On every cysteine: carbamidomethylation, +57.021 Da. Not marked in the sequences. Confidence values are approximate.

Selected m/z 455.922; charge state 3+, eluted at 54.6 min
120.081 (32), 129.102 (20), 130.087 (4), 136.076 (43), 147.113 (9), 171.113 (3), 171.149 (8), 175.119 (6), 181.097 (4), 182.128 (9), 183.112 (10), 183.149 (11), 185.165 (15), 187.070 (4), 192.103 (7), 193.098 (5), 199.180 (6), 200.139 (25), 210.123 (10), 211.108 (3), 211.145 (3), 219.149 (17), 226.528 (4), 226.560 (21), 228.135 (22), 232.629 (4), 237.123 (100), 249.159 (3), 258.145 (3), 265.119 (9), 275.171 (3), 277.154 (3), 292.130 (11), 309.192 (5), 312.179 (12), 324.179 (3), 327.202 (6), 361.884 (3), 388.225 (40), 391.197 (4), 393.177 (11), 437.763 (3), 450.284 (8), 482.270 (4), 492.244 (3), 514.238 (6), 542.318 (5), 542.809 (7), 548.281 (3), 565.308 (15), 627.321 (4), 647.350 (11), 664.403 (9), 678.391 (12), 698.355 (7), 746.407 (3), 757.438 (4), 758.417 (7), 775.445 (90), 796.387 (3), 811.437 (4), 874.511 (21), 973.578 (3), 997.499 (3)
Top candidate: TYQVVPIDRFK (near certain, 99%)
Chemical formula: C64H100N16O17; Share of listed intensity explained: 71%; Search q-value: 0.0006; Source protein: PAS domain S-box protein (CBS1_07025, A0AAE6CEA5); Location: 194-204; Order not shown by the fragments: T1-Y2, R9-F10
Ion assignments: 147.113 is y1 | 450.284 is y3 | 565.308 is y4 | 678.391 is y5 | 775.445 is y6 | 388.225 is y6²⁺ | 874.511 is y7 | 437.763 is y7²⁺ | 973.578 is y8 | 265.119 is b2 | 393.177 is b3 | 492.244 is b4 | 129.102 is y1-H2O | 130.087 is y1-NH3 | 277.154 is y2-NH3 | 548.281 is y4-NH3 | 757.438 is y6-H2O | 758.417 is y6-NH3 | 542.318 is y9-H2O²⁺ | 542.809 is y9-NH3²⁺ | 237.123 is a2 | 183.149 is int PI-CO | 200.139 is int QV-CO | 211.145 is int PI | 228.135 is int QV | 292.130 is int YQ | 327.202 is int QVV | 391.197 is int YQV | 482.270 is int PIDR | 120.081 is F immonium | 136.076 is Y immonium
Probable co-eluting peptide: VIGVGEIAISDHR/3 at m/z 455.92, with 175.119 is y1 | 312.179 is y2 | 514.238 is y4 | 627.321 is y5 | 698.355 is y6 | 811.437 is y7 | 997.499 is y9

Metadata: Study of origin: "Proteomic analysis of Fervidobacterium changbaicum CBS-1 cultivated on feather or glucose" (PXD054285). This one is from Fervidobacterium changbaicum. Recorded for this sample: strain: CBS-1; genome: CP026721. Digestion was done with trypsin. Instrument: Orbitrap Exploris 480.